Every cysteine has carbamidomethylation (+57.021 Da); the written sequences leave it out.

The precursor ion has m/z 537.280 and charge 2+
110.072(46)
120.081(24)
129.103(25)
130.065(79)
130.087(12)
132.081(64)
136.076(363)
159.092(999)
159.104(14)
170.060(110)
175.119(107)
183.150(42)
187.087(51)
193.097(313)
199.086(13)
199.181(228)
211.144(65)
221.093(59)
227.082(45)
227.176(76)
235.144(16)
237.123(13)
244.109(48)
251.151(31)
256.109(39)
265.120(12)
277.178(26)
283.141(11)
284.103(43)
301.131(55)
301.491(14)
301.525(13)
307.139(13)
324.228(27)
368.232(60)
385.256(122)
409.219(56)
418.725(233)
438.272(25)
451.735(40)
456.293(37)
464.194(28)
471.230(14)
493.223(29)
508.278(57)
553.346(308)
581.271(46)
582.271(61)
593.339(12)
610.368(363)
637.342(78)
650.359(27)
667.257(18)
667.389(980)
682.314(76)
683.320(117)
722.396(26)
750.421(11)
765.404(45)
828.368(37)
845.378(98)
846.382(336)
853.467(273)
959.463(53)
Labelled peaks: 136.076 [immonium Y], 159.092 [immonium W], 175.119 [y1], 183.150 [int PI-CO], 193.097 [a2], 211.144 [int PI], 221.093 [b2], 244.109 [int WG], 277.178 [y5^2], 283.141 [int GGPA], 301.131 [int WGG], 368.232 [y3-NH3], 385.256 [y3], 418.725 [y8-NH3^2], 456.293 [y4], 464.194 [b4], 553.346 [y5], 593.339 [y6-NH3], 610.368 [y6], 650.359 [y7-NH3], 667.389 [y7], 853.467 [y8]
Shortlist:
1. GYWGGPAPIR	secure
Molecular formula: C51H72N14O12
Calculated mass: 1072.5454 Da
Intensity explained: 67%
Cleavages seen: 7 of 9
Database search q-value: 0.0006
Protein match: Sulfide:quinone oxidoreductase, mitochondrial (SQOR, A0A8V0YSC1)
Organism: Gallus gallus
Precursor neutral mass: 1072.545 Da
Order not shown by the fragments: G1-Y2, P8-I9

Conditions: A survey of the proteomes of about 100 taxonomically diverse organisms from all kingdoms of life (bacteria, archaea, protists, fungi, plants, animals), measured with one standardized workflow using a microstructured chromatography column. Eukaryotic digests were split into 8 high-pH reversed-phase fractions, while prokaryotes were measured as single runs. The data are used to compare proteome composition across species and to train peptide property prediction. Experimental condition: organism: Gallus gallus; fraction: high-pH fraction 7. The protein sample was treated with trypsin for digestion. Tandem mass spectra were obtained on Q Exactive by means of HCD fragmentation.